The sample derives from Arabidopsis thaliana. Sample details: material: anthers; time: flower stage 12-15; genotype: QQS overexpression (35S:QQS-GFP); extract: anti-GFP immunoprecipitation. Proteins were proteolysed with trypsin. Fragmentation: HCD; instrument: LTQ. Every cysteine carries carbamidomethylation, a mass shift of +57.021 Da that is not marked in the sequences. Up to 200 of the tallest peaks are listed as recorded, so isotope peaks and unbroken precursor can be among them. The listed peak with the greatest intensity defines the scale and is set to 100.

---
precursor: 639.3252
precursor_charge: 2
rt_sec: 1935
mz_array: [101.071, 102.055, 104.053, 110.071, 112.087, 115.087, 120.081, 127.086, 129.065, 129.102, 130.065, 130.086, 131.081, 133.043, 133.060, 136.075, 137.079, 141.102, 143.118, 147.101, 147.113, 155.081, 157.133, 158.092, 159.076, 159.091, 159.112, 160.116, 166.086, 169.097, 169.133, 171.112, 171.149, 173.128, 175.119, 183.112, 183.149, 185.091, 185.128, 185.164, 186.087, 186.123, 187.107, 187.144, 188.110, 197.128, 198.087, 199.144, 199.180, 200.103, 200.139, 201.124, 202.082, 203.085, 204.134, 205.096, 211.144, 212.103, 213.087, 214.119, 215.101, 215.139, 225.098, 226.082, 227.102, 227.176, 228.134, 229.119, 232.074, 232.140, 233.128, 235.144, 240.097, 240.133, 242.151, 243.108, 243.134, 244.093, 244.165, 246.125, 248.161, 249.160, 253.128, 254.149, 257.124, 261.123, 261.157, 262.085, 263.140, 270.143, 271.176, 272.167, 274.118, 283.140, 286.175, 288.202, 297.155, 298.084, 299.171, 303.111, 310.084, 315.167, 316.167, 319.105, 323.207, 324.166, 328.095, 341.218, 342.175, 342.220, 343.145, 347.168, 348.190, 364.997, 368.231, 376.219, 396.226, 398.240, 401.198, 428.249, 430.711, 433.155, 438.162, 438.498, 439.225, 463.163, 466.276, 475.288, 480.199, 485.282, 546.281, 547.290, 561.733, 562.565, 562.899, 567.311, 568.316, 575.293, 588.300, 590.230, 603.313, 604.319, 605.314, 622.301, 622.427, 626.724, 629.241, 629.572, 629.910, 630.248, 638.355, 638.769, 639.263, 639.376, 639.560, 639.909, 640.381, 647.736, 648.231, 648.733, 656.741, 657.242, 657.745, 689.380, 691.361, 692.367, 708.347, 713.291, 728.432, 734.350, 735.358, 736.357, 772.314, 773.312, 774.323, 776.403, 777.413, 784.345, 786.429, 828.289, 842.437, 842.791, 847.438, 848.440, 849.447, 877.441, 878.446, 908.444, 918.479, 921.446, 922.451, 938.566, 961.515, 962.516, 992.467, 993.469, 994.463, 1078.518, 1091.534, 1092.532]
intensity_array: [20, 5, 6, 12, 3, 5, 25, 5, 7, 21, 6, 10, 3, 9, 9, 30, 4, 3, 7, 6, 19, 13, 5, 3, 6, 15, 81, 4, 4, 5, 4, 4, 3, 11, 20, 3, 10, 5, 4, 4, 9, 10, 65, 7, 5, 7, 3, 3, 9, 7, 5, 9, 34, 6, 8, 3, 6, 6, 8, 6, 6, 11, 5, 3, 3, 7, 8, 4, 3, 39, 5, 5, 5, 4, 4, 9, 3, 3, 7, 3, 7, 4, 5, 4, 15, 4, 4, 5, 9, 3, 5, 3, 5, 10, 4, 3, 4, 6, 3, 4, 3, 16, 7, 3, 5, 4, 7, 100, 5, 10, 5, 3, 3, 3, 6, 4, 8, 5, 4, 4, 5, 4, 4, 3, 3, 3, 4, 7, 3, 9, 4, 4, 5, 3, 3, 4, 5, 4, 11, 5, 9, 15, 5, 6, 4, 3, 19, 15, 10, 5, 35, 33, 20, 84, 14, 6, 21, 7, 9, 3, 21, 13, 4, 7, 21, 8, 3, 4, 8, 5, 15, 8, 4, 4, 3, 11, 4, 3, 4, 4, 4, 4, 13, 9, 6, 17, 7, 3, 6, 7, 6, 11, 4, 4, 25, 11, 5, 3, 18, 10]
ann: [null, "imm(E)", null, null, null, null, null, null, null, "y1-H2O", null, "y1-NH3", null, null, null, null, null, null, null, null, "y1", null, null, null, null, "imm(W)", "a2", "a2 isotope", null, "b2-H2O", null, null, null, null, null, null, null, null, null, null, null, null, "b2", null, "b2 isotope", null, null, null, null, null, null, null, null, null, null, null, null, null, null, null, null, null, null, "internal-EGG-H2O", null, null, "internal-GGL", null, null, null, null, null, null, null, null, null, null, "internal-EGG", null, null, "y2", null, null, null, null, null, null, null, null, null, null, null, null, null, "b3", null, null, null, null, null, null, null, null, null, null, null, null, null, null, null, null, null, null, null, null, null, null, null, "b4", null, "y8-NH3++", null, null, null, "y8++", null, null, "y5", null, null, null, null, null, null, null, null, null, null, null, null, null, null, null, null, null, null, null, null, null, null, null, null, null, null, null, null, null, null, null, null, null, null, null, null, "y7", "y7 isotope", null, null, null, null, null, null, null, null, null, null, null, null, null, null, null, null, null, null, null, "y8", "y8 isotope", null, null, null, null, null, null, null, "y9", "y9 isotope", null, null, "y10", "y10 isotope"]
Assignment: SVVDWSEGGLTK
Match confidence: 99%
Other contenders: n/a
Modified residues: none
Mass error: +4.6 ppm
Explained intensity: 21%
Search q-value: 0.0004
Order not fixed by the main ion series: S1-V2, S6-E7, G8-L10